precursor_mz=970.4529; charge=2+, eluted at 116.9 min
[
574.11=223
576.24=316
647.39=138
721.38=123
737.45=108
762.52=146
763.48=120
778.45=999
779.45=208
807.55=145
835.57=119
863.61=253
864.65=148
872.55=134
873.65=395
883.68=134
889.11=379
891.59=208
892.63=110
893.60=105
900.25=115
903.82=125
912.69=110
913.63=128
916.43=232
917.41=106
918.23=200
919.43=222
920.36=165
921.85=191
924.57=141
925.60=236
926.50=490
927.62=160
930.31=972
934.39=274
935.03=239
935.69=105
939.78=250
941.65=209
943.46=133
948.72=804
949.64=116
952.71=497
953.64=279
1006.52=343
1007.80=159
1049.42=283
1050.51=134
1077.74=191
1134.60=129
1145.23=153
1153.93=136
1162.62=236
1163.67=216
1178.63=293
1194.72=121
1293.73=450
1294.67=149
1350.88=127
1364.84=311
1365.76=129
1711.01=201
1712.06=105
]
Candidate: [+57.0215]-FADNAADTADIGFDAQLK
Confidence: 70%
Other possibilities: none close
Fragment matches: b5 = 576.24, b6 or y12^2 = 647.39, y6 = 721.38, y7 = 778.45, y7 13C = 779.45, y8 = 891.59, y8 13C = 892.63, b9-H2O = 916.43, b9 = 934.39, y9 = 1006.52, b10 = 1049.42, b10 13C = 1050.51, b11 = 1162.62, b11 13C = 1163.67, y11 = 1178.63, y12 = 1293.73, y12 13C = 1294.67, y13 = 1364.84, y13 13C = 1365.76

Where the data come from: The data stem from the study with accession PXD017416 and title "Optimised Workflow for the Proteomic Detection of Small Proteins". Sample source (organism): Bacillus subtilis subsp. subtilis str. 168. Conditions of this sample: strain: 168 trp+; material: cells; extract: trypsin digest; method: LTQ Orbitrap Elite, CID. The peptides come from proteins digested with trypsin. MS2 fragmentation method: CID. MS2 resolution: low (0.5 m/z tolerance).